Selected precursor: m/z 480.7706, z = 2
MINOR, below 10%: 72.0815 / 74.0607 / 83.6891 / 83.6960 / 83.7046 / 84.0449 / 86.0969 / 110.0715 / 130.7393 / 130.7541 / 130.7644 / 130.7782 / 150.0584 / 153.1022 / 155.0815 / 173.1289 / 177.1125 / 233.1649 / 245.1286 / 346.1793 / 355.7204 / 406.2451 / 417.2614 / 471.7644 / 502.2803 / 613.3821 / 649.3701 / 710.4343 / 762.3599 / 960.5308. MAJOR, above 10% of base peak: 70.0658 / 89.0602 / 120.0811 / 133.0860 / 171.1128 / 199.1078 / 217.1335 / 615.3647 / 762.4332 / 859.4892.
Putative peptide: TPFIRPVM
Certainty: 99%
Modified residues: none; Chemical formula: C45H73N11O10S; Calculated monoisotopic mass: 959.5263 Da; Precursor error: +0.4 ppm; Matched intensity: 79%; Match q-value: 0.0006; Taxon: Homo sapiens; Precursor neutral mass: 959.527 Da
Labelled peaks: 70.0658 [immonium P], 72.0815 [immonium V], 74.0607 [a1], 86.0969 [immonium L/I], 120.0811 [immonium F], 150.0584 [y1], 171.1128 [a2], 199.1078 [b2], 217.1335 [int(PF-CO)], 245.1286 [int(PF)], 346.1793 [b3], 406.2451 [b7 2+], 417.2614 [int(FIR)], 471.7644 [p-H2O 2+], 502.2803 [y4], 615.3647 [b5], 710.4343 [int(PFIRPV)], 762.4332 [y6], 859.4892 [y7], 960.5308 [p]

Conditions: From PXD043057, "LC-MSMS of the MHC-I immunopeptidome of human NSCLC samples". The specimen is from Homo sapiens. Recorded for this sample: material: lung tumor tissue; clinical group: non-small cell lung carcinoma; extract: MHC class I immunoprecipitation (W6/32), eluted peptides. No protease was used to prepare these peptides. Data were collected on orbitrap.